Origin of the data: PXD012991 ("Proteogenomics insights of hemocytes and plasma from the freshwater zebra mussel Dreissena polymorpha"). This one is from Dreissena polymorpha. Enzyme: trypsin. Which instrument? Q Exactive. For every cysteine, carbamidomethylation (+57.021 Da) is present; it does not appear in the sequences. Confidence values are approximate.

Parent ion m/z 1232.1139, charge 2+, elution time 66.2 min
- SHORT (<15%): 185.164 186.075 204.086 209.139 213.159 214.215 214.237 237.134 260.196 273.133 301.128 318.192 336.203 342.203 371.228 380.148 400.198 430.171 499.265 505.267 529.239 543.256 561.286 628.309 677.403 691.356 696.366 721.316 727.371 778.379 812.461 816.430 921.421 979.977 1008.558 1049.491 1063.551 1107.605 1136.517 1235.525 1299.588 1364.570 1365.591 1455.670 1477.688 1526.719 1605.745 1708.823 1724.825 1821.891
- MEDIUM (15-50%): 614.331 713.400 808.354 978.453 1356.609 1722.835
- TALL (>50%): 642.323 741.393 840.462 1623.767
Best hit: VLEYHVVPAVGYSAGLSCGDELK [99%]
Mods: only the fixed ones; Precursor mass error: -0.8 ppm; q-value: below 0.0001; Protein: FAS1 domain-containing protein (DPMN_120420, A0A9D4GN94); Location: 245-267; Organism: Dreissena polymorpha; Observed mass: 2462.213 Da
Explained peaks:
- 260.196: y2+
- 561.286: y5+
- 721.316: y6+
- 808.354: y7+
- 921.421: y8+
- 978.453: y9+
- 1049.491: y10+
- 1136.517: y11+
- 1299.588: y12+
- 1356.609: y13+
- 1455.670: y14+
- 1526.719: y15+
- 1623.767: y16+
- 1722.835: y17+
- 1821.891: y18+
- 979.977: y19++
- 213.159: b2+
- 342.203: b3+
- 505.267: b4+
- 642.323: b5+
- 741.393: b6+
- 840.462: b7+
- 1008.558: b9+
- 1107.605: b10+
- 371.228: y3-H2O+
- 1605.745: y16-H2O+
- 185.164: a2+
- 614.331: a5+
- 713.400: a6+
- 812.461: a7+
- 209.139: int HV-CO
- 237.134: int HV
- 273.133: int YH-CO
- 301.128: int YH
- 336.203: int HVV
- 400.198: int YHV
- 430.171: int EYH
- 499.265: int YHVV
- 529.239: int EYHV
- 543.256: int LEYH